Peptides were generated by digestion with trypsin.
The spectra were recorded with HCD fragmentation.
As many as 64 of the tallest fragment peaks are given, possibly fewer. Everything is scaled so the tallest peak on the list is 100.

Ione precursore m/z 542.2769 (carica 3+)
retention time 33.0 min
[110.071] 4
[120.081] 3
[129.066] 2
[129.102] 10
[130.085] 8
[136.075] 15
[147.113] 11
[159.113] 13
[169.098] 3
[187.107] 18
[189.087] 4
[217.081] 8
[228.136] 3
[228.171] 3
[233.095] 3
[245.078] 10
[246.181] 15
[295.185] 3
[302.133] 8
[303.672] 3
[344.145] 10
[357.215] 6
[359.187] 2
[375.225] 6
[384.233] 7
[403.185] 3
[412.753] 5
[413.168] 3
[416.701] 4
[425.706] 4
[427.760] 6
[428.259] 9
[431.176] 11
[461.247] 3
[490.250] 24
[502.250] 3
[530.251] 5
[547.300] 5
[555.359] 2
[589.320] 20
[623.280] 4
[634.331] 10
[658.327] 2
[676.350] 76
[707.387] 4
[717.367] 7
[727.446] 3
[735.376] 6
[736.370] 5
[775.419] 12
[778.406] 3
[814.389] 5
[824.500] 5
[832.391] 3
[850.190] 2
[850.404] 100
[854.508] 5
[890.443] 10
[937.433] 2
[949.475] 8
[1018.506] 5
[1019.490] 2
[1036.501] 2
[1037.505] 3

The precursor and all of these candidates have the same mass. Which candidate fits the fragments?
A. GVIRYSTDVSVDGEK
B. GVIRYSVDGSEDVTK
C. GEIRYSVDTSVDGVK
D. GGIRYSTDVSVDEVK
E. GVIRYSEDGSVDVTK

GGIRYSTDVSVDEVK, candidate D. Match counts for b and y ions: 2 for A, 1 for B, 2 for C, 17 for D and 1 for E.

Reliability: firm
Peak assignments:
b(8) 850.404
y(6) 676.350
y(4) 490.250
y(5) 589.320
internal VS 187.107
y(2) 246.181
imm Y 136.075
internal VS-CO 159.113
y(7) 775.419
internal SVDE 431.176
y(1) 147.113
b(6) 634.331
y(8) 890.443
y(1)-H2O 129.102
internal VDE 344.145
internal DE 245.078
internal TD 217.081
internal DVS 302.133
y(1)-NH3 130.085
b(9) 949.475
b(4) 384.233
b(7)-H2O 717.367
y(3) 375.225
b(7) 735.376
y(3)-H2O 357.215
b(5) 547.300
b(10)-H2O 1018.506
b(8)++ 425.706
b(8)-H2O++ 416.701
internal ST 189.087
a(7) 707.387
internal VS-H2O 169.098
b(8)-H2O 832.391
y(2)-H2O 228.171
b(3) 228.136
b(10) M+1 1037.505
b(10)-NH3 1019.490
b(10) 1036.501
b(7)-H2O++ 359.187